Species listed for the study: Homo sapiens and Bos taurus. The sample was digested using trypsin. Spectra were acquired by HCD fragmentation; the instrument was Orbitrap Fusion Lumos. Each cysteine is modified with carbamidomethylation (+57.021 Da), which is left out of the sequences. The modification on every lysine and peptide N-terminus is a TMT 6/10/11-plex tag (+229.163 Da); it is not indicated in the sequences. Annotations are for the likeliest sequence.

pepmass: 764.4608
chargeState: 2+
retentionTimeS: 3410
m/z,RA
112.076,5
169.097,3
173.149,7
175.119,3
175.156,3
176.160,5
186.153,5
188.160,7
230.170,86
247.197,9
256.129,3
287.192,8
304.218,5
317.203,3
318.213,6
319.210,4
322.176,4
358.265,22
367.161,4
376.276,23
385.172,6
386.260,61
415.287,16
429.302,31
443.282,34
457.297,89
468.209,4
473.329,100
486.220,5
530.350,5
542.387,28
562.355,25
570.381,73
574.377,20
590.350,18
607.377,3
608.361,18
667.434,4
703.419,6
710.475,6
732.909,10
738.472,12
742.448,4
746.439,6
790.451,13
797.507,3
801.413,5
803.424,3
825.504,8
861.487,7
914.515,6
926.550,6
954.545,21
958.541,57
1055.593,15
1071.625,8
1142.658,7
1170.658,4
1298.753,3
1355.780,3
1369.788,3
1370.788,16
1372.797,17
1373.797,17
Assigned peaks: y1 at 376.276, y8 at 1055.593, y9 at 1142.658, b1 at 386.260, b6 at 861.487, b7 at 958.541, b5-H2O at 746.439, a1 at 358.265
Hits:
1) RSPPPPPGHK, 99%
Monoisotopic mass: 1526.9087 Da
Error: -1.1 ppm
Matched intensity: 19%
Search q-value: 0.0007
Protein: Arf-GAP with SH3 domain, ANK repeat and PH domain-containing protein 1 (ASAP1, O97902)
Protein positions: 829-838
Species: Bos taurus
Neutral mass: 1526.907 Da
Residues whose order the peaks leave open: G8-H9